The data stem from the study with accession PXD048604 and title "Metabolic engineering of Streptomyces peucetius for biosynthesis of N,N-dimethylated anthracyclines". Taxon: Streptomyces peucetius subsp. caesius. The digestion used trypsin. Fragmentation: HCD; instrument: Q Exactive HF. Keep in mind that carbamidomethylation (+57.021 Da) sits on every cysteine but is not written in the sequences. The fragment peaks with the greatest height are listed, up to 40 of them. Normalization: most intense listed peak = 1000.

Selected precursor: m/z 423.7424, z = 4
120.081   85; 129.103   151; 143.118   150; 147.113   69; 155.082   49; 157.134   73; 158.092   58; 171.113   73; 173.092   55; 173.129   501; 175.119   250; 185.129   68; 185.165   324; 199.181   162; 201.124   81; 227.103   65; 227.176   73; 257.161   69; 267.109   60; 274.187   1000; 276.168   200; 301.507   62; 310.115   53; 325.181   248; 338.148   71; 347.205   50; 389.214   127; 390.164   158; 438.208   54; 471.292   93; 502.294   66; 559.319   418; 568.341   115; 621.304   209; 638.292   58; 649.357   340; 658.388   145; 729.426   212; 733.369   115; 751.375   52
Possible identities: {"VIAEHGDKIAVGLDVR": "90%"}
Modified residues: none
Elemental formula: C74H126N22O23
Backbone bonds with an ion: 7 of 15
From protein: Phosphoribosyl isomerase A (priA, A0ABY6I3N4)
Protein's organism: Streptomyces peucetius
Observed mass: 1690.940 Da
Identified fragments: [(143.118, "int(AV-CO)"), (157.134, "int(IA-CO)"), (158.092, "y1-NH3"), (171.113, "int(AV)"), (175.119, "y1"), (185.129, "int(IA)"), (185.165, "a2"), (257.161, "y2-NH3"), (267.109, "int(EH)"), (274.187, "y2"), (310.115, "int(HGD)"), (338.148, "int(AEH)"), (389.214, "y3"), (438.208, "int(HGDK)"), (502.294, "y4"), (559.319, "y5"), (658.388, "y6"), (729.426, "y7")]